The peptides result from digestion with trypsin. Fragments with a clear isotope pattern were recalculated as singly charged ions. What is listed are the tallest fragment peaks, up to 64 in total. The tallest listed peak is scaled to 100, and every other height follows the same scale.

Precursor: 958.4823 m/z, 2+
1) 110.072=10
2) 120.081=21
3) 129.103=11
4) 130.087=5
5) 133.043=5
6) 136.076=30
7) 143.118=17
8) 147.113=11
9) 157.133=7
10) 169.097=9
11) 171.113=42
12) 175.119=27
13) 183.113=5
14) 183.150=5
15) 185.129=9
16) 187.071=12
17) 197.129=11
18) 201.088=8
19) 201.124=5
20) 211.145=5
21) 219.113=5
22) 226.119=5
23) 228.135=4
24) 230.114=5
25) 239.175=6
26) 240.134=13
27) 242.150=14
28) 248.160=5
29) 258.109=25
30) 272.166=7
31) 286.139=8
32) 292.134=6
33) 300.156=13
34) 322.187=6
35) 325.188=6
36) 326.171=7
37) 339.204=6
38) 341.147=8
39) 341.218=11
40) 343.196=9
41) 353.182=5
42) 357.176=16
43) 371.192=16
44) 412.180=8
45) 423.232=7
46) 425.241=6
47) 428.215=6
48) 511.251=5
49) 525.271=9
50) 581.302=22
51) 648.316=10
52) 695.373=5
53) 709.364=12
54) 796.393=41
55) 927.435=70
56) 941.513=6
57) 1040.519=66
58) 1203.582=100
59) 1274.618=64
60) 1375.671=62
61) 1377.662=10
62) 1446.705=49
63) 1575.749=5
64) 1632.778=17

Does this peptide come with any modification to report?
No modifications to list.

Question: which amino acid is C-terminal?
It is arginine (R).

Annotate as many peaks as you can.
imm F at 120.08 | imm Y at 136.08 | a2 at 143.12 | AI-CO internal at 157.13 | b2 at 171.11 | y1 at 175.12 | AI internal at 185.13 | GE internal at 187.07 | EA internal at 201.09 | AIG internal at 242.15 | GEA internal at 258.11 | IGE internal at 300.16 | y2 at 322.19 | b4 at 341.22 | AIGE internal at 371.19 | y3 at 423.23 | y5 at 581.30 | b8-H2O at 695.37 | y6 at 709.36 | y7 at 796.39 | y8 at 927.44 | y9 at 1040.52 | y10 at 1203.58 | y11 at 1274.62 | y12 at 1375.67 | y13 at 1446.71 | y14 at 1575.75 | y15 at 1632.78

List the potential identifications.
1. VAIGEATAYIMSQGTTFR (almost certain)

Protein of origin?
Inositol polyphosphate 1-phosphatase (LOC118268619, A0A9R0EJS4, Spodoptera frugiperda), residues 262 to 279 (not unique: other genes encoding it, 1).